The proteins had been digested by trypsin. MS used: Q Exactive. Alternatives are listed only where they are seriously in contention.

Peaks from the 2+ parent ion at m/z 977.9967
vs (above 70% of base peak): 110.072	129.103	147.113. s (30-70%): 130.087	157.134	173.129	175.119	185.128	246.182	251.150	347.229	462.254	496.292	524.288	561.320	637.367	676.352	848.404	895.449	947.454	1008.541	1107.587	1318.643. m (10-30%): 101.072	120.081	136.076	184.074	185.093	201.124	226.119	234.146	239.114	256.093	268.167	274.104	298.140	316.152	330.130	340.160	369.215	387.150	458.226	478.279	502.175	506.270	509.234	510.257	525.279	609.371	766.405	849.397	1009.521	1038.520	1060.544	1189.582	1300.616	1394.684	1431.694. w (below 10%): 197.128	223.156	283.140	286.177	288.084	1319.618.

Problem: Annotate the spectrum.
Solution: 147.113 y1 | 246.182 y2 | 347.229 y3 | 462.254 y4 | 561.320 y5 | 676.352 y6 | 848.404 y8 | 947.454 y9 | 1060.544 y10 | 1189.582 y11 | 1318.643 y12 | 1431.694 y13 | 185.128 b2 | 286.177 b3 | 524.288 b5 | 637.367 b6 | 766.405 b7 | 895.449 b8 | 1008.541 b9 | 1107.587 b10 | 1394.684 b13 | 129.103 y1-H2O | 130.087 y1-NH3 | 1300.616 y12-H2O | 268.167 b3-H2O | 369.215 b4-H2O | 506.270 b5-H2O | 157.134 a2 | 609.371 a6 | 173.129 int(TV-CO) | 201.124 int(TV) | 223.156 int(HL-CO) | 239.114 int(TH) | 251.150 int(HL) | 288.084 int(GDD) | 298.140 int(VDT-H2O) | 316.152 int(VDT) | 330.130 int(DDV) | 340.160 int(TTH) | 387.150 int(VGDD) | 509.234 int(HLEE) | 110.072 imm. H

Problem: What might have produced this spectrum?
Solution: ALTTHLEELVGDDVDTVK (confidence 0.99)

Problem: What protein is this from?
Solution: Mog1p/PsbP-like protein (NCU06875, Q7S3H8), residues 69 to 86.